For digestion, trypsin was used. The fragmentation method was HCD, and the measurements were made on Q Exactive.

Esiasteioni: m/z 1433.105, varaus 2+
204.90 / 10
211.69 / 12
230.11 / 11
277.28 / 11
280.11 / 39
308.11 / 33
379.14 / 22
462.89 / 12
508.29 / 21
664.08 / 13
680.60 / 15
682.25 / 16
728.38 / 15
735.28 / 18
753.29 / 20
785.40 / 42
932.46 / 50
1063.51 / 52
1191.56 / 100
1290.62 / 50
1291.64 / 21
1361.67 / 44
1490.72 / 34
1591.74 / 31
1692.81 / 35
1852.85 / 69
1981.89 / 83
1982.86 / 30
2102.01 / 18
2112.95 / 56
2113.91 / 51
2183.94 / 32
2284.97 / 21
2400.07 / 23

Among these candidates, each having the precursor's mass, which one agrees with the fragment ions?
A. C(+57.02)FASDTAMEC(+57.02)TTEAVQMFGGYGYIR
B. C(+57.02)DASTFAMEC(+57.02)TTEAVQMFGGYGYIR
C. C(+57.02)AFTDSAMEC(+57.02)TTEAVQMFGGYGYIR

Answer: A
The counts of b and y ions that match are 21 for A, 17 for B and 18 for C.

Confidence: 99%
Fragment ions: 1191.56 -> y10, 1981.89 -> y17, 1852.85 -> y16, 2112.95 -> y18, 1063.51 -> y9, 932.46 -> y8, 1290.62 -> y11, 1361.67 -> y12, 785.40 -> y7, 280.11 -> a2, 1692.81 -> y15, 1490.72 -> y13, 308.11 -> b2, 2183.94 -> y19, 1591.74 -> y14, 2400.07 -> y21, 379.14 -> b3, 508.29 -> y4, 2284.97 -> y20, 753.29 -> b7, 735.28 -> b7-H2O, 682.25 -> b6, 728.38 -> y6